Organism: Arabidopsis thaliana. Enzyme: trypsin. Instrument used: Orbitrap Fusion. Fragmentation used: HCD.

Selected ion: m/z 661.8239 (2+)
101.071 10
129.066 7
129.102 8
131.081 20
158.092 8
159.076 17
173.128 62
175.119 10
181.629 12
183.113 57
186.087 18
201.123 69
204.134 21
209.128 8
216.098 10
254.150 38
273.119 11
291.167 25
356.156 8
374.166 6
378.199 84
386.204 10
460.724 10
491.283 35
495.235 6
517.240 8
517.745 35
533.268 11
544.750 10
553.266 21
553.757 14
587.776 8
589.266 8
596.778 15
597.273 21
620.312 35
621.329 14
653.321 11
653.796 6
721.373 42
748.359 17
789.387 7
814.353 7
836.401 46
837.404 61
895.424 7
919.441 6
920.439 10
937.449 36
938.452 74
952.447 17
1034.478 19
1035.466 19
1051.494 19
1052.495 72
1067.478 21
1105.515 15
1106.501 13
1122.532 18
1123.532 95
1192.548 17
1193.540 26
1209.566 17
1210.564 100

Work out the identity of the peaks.
y1-H2O (129.102), SA-CO internal (131.081), AN-CO internal (158.092), SA internal (159.076), a2 (173.128), b2-H2O (183.113), AN internal (186.087), b2 (201.123), y2 (204.134), NT internal (216.098), b3-H2O (254.150), SAN internal (273.119), y3 (291.167), SANT internal (374.166), y4 (378.199), b4 (386.204), y5 (491.283), y10-H2O^2+ (517.240), y7 (721.373), b8-H2O (814.353), y8 (836.401), y9-H2O (919.441), y9 (937.449), y10 (1051.494), y11 (1122.532), y12 (1209.566)

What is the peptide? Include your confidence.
{"ISANTDTEISSGK": "99%"}

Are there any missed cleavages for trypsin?
No.